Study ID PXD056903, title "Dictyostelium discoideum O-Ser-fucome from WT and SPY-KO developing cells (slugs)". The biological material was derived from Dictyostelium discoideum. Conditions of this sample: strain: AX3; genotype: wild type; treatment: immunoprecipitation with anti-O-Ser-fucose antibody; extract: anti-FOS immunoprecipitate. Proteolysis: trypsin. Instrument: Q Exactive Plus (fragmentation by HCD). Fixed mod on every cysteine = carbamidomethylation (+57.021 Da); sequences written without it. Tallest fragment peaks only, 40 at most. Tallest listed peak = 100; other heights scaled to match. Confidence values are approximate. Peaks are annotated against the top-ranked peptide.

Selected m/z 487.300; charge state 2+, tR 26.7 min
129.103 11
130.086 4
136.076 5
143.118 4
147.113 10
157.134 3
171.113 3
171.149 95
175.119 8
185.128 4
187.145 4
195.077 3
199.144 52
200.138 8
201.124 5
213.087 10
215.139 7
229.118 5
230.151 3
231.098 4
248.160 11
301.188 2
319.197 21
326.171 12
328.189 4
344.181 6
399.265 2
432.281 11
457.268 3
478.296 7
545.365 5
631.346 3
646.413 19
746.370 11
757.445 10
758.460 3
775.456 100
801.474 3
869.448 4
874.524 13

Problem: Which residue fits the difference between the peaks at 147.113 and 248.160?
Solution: Observed 101.047, residue mass 101.048, matched to threonine (T).

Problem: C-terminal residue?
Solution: Lysine, i.e. K.

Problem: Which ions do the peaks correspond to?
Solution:
y1 147.113
y2 248.160
y3 319.197
y4 432.281
y5 545.365
y6 646.413
y7 775.456
y8 874.524
b2 199.144
b3 328.189
y1-H2O 129.103
y1-NH3 130.086
y2-H2O 230.151
y3-H2O 301.188
y7-H2O 757.445
a2 171.149
precursor-H2O^2+ 478.296
int(IA-CO) 157.134
int(IA) 185.128
int(TL-CO) 187.145
int(VE-CO) 201.124
int(ET-H2O) 213.087
int(TL) 215.139
int(VE) 229.118
int(ET) 231.098
int(ETL-H2O) 326.171
int(ETL) 344.181
int(ETLI) 457.268

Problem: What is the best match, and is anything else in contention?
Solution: VVETLIATK
Chance of being right: 0.99
Alternative assignments: n/a

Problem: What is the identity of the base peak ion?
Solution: The ion y7 gives the peak at m/z 775.456; it corresponds to the last 7 residues (ETLIATK), charge 1+.

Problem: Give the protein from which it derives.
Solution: Nascent polypeptide-associated complex subunit alpha (nacA, Q54U07), residues 139 to 147.

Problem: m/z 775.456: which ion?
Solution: The peak at m/z 775.456 is y7: the last 7 residues (ETLIATK), charge 1+.

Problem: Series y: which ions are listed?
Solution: y1, y2, y3, y4, y5, y6, y7 and y8.